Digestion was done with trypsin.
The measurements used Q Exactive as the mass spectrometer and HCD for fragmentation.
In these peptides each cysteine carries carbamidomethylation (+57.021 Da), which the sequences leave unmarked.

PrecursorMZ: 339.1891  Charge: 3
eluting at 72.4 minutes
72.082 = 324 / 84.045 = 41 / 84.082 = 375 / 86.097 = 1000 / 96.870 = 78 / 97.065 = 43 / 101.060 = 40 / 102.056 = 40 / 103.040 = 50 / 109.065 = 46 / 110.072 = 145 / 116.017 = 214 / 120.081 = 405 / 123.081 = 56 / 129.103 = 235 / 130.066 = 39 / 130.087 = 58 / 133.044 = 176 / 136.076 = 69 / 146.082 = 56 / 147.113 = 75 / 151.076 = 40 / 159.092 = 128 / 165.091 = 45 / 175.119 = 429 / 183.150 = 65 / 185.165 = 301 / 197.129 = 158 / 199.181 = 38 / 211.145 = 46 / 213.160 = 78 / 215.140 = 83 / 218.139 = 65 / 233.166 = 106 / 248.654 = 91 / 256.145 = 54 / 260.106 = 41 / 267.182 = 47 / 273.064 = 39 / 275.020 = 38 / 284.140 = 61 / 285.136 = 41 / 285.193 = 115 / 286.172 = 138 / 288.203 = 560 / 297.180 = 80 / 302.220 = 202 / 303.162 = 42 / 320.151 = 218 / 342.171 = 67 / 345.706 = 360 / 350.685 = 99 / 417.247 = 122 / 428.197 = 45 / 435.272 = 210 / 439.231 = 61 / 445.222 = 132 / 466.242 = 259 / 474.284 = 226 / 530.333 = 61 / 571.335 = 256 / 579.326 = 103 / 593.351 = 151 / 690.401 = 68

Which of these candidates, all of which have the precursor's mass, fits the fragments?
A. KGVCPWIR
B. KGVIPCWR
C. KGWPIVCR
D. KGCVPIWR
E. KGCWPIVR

Chosen: A (KGVCPWIR). The b and y ions that match come to 7 for A, 2 for B, 1 for C, 5 for D and 1 for E.

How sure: 0.99
Identified fragments: immonium V = 72.082 | immonium K-NH3 = 84.082 | immonium L/I = 86.097 | immonium C(cam) = 133.044 | immonium W = 159.092 | y1 = 175.119 | b3-H2O = 267.182 | b3 = 285.193 | y4²⁺ = 286.172 | y2 = 288.203 | b4-NH3 = 428.197 | b4 = 445.222 | y3 = 474.284 | y4 = 571.335